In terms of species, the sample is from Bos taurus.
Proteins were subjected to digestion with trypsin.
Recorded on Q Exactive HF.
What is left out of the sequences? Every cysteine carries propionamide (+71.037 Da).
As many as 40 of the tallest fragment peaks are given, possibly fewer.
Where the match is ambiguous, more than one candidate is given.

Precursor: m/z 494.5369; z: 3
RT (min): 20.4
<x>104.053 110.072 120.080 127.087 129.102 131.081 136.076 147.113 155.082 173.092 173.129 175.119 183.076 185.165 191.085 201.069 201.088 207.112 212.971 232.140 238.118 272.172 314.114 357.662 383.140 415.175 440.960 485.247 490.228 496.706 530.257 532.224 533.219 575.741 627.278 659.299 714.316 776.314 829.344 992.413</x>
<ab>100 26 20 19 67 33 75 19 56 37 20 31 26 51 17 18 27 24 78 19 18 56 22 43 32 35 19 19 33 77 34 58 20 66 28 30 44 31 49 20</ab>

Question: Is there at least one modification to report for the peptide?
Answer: No modifications to list.

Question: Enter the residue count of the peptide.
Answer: The peptide has 13 residues.

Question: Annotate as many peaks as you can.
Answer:
mz,ion
175.119,y1
232.140,y2
490.228,y4
627.278,y5
714.316,y6
357.662,y6²⁺
829.344,y7
415.175,y7²⁺
992.413,y8
496.706,y8²⁺
532.224,y9²⁺
575.741,y10²⁺
201.088,b2
183.076,b2-H2O
314.114,b3-H2O
173.092,a2
104.053,Imm-M
110.072,Imm-H
136.076,Imm-Y

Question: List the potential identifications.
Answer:
  EAMSAYDSHEEGR: 0.99

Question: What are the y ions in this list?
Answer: y1, y2, y4, y5, y6, y7, y8, y9 and y10.

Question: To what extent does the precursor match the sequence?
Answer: By calculation the m/z is 494.5369, which means an error of 0.0 ppm.

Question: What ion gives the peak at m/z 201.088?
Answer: m/z 201.088 corresponds to b2, i.e. the first 2 residues (EA), charge 1+.